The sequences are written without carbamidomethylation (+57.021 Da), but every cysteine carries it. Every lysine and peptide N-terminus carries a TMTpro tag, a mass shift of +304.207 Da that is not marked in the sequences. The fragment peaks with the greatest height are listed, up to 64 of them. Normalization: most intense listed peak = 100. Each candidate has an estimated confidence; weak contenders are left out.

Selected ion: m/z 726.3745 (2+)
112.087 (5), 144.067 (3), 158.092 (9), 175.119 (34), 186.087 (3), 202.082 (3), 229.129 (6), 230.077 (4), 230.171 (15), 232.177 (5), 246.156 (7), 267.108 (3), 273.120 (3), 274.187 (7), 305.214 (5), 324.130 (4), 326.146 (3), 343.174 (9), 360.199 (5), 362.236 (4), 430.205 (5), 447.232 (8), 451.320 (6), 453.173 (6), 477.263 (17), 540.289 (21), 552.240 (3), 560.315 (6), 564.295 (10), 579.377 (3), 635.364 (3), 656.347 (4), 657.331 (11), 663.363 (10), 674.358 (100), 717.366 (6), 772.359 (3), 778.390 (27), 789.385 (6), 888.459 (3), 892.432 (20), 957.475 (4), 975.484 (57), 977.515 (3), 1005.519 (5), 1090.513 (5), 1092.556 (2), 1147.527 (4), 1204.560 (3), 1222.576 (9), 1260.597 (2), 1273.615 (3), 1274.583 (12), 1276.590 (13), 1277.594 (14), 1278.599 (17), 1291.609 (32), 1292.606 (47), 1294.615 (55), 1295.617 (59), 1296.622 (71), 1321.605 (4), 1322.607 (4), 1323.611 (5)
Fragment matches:
mz,ion
175.119,y1 +R
246.156,y2 +A
360.199,y3 +N
447.232,y4 +S
560.315,y5 +L
674.358,y6 +N
789.385,y7 +D
888.459,y8 +V
975.484,y9 +S
1090.513,y10 +D
362.236,b1 +G
477.263,b2 +D
564.295,b3 +S
663.363,b4 +V
778.390,b5 +D
892.432,b6 +N
1005.519,b7 +L
1092.556,b8 +S
158.092,y1-NH3
229.129,y2-NH3
343.174,y3-NH3
430.205,y4-NH3
656.347,y6-H2O
657.331,y6-NH3
772.359,y7-NH3
957.475,y9-H2O
1260.597,b10-NH3
635.364,a4
717.366,precursor-H2O^2
186.087,int(NA)
202.082,int(SN)
230.077,int(DN)
273.120,int(SNA)
112.087,R-NH3 immonium
305.214,tag ion
Candidates:
  GDSVDNLSNAR - confident, 99%
Mods: only the fixed ones | Elemental formula: C52[13C]7H99N17[15N]2O23 | Calculated mass: 1450.7337 Da | Share of listed intensity explained: 49% | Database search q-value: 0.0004 | Observed mass: 1450.734 Da | Stretches of unproven order: none

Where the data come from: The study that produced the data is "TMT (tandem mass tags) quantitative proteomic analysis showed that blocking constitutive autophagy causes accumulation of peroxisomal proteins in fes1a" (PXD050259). Sample species: Arabidopsis thaliana. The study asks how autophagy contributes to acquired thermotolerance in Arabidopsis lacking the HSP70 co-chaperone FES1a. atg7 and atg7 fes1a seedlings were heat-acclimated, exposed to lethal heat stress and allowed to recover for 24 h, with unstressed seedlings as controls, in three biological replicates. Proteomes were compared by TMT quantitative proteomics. Experimental condition: material: seedlings; medium: MS solid medium. Proteins were digested with trypsin. Acquired on Q Exactive HF with HCD.